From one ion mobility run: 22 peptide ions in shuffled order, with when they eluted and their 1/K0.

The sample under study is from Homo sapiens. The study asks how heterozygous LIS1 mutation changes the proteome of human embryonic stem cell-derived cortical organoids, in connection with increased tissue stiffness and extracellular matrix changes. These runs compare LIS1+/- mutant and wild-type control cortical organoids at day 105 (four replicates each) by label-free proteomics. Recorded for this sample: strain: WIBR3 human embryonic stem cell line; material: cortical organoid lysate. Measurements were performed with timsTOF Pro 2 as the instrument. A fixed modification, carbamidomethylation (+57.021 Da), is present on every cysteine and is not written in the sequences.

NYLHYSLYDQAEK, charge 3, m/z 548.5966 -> 1/K0 0.802, RT 39.5 min
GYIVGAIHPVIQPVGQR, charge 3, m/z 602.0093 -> 1/K0 0.844, RT 51.8 min
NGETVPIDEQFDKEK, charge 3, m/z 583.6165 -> 1/K0 0.822, RT 33.1 min
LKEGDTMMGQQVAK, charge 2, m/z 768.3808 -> 1/K0 0.983, RT 20.0 min
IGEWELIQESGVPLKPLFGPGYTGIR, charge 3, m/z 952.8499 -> 1/K0 0.983, RT 93.9 min
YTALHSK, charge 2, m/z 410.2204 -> 1/K0 0.745, RT 2.4 min
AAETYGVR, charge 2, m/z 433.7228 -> 1/K0 0.756, RT 9.3 min
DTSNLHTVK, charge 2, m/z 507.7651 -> 1/K0 0.807, RT 4.3 min
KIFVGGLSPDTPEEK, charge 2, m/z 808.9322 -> 1/K0 1.016, RT 38.9 min
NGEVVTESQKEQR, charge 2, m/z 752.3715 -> 1/K0 1.006, RT 4.2 min
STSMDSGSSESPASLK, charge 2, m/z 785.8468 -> 1/K0 0.965, RT 20.9 min
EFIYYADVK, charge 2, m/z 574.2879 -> 1/K0 0.874, RT 46.2 min
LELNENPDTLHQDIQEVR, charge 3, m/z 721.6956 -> 1/K0 0.890, RT 49.2 min
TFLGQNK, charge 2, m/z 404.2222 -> 1/K0 0.728, RT 12.0 min
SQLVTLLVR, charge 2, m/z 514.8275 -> 1/K0 0.839, RT 53.7 min
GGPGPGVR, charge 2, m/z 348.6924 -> 1/K0 0.710, RT 2.8 min
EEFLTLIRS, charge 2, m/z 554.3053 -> 1/K0 0.857, RT 56.9 min
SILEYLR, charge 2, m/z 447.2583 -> 1/K0 0.794, RT 52.8 min
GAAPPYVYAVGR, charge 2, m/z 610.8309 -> 1/K0 0.864, RT 40.1 min
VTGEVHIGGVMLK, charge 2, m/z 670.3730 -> 1/K0 0.947, RT 40.2 min
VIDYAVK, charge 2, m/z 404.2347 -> 1/K0 0.719, RT 19.7 min
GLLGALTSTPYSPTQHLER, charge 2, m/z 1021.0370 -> 1/K0 1.178, RT 58.9 min